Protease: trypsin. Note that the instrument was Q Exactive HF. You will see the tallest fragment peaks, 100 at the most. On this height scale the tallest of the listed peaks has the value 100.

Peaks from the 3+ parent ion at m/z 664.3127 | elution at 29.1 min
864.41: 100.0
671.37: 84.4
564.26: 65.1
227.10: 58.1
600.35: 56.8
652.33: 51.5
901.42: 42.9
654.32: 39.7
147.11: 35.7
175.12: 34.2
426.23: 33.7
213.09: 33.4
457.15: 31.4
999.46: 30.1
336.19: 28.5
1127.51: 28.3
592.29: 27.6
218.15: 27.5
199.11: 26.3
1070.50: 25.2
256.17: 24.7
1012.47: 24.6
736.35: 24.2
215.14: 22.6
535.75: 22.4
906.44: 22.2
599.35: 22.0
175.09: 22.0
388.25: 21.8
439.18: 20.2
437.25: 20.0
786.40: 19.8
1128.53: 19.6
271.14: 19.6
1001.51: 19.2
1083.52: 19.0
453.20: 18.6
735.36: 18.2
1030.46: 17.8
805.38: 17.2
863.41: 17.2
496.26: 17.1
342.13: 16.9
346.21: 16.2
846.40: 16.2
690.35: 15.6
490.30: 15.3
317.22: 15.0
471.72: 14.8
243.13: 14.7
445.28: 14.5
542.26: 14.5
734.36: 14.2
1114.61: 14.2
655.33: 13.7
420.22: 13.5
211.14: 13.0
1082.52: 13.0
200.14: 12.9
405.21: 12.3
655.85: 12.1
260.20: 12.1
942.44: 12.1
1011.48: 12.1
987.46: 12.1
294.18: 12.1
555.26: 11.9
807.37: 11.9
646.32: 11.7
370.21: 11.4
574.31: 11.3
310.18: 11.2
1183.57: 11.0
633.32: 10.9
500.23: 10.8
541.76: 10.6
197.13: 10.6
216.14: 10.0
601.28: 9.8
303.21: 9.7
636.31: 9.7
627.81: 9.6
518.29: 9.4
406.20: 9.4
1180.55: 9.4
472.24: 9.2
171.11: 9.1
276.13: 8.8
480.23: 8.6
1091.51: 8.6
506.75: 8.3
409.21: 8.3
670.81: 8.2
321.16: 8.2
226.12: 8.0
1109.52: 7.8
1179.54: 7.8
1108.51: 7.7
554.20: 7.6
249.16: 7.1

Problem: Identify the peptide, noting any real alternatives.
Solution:
1. KAPEPEPDPEDDPEVQAK (confidence 99%)

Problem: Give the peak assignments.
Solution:
* 147.11 = y1
* 200.14 = b2
* 218.15 = y2
* 336.19 = y6++
* 342.13 = int(EPD)
* 346.21 = y3
* 409.21 = b4-NH3
* 426.23 = b4
* 439.18 = int(PEPD)
* 453.20 = int(PEPE)
* 457.15 = int(DPED)
* 555.26 = y10-H2O++
* 564.26 = y10++
* 574.31 = y5
* 652.33 = b6
* 671.37 = y6
* 786.40 = y7
* 846.40 = b8-H2O
* 864.41 = b8
* 901.42 = y8
* 1030.46 = y9